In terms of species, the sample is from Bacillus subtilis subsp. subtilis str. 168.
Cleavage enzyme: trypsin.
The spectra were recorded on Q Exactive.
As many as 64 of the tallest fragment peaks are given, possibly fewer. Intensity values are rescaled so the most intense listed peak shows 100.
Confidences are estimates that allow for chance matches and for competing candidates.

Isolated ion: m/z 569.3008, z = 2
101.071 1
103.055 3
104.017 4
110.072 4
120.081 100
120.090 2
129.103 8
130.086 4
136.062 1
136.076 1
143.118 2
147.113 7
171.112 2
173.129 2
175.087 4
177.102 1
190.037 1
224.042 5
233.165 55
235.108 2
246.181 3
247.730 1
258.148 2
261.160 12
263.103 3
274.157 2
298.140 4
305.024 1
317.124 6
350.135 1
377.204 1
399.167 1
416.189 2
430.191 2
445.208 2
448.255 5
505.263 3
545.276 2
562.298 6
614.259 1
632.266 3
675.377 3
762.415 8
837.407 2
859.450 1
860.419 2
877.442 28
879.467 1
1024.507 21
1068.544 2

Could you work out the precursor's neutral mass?
1136.587 Da, i.e. (m/z − 1.00728) × 2.

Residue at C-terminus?
Lysine (K).

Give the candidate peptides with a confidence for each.
IFDSLNW[Oxidation]VK
Certainty: 0.90
Not ruled out: none found

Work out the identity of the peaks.
120.081: immonium F; 233.165: a2; 877.442: y7; 1024.507: y8; 261.160: b2; 762.415: y6; 129.103: y1-H2O; 147.113: y1; 317.124: internal NW[Oxidation]; 562.298: y4; 448.255: y3; 130.086: y1-NH3; 246.181: y2; 675.377: y5; 263.103: internal FD; 545.276: y4-NH3; 235.108: internal FD-CO; 860.419: y7-NH3; 430.191: internal DSLN; 445.208: b4-H2O; 416.189: internal NW[Oxidation]V; 350.135: internal FDS

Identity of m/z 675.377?
The peak at m/z 675.377 is y5: the last 5 residues (LNWVK), charge 1+.

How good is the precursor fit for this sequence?
Compared with the calculated m/z (569.3006), the error amounts to +0.4 ppm.